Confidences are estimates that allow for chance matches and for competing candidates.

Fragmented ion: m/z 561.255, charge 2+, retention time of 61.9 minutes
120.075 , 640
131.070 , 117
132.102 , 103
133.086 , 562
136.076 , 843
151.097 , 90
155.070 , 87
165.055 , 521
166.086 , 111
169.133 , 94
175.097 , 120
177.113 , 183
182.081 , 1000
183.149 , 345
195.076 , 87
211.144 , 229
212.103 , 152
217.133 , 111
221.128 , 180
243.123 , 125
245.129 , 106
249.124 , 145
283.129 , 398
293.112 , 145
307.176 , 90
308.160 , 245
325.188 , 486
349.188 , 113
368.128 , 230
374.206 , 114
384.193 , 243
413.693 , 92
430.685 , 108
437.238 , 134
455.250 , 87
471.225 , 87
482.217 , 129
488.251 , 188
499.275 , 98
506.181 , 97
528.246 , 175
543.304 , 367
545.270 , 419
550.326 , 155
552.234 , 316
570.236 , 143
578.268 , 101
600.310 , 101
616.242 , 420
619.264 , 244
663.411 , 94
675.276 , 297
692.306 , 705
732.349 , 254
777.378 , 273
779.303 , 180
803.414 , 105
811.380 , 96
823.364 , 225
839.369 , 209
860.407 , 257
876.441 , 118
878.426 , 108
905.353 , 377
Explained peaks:
136.076,imm(Y)
182.081,y1
183.149,internal PI-CO
195.076,b2-NH3
211.144,internal PI
212.103,b2
221.128,internal FT-CO
249.124,internal FT
283.129,y2
307.176,b3-H2O
308.160,b3-NH3
325.188,b3
368.128,internal YGM[Oxidation]
374.206,internal PIY
471.225,b4-NH3
488.251,b4
528.246,b5-NH3
545.270,b5
578.268,internal PIYGM[Oxidation]
616.242,y5-H2O
675.276,b6-NH3
692.306,b6
779.303,y6-H2O
811.380,a7
839.369,b7
Call: NPIYGM[Oxidation]FTY 0.99
Elemental formula: C53H72N10O15S; Calculated mass: 1120.4899 Da; Matched intensity: 50%; Cleavages seen: 7 of 8; From protein: Probable E3 ubiquitin-protein ligase HERC3 (HERC3, Q15034); Protein positions: 760-768; Neutral mass: 1120.495 Da; Order taken from the database: N1-P2

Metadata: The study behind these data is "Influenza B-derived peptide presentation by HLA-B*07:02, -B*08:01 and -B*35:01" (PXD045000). Derived from Homo sapiens. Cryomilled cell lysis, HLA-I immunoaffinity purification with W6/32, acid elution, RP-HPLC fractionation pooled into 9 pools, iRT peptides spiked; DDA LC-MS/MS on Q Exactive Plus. The peptides were analyzed without enzymatic digestion.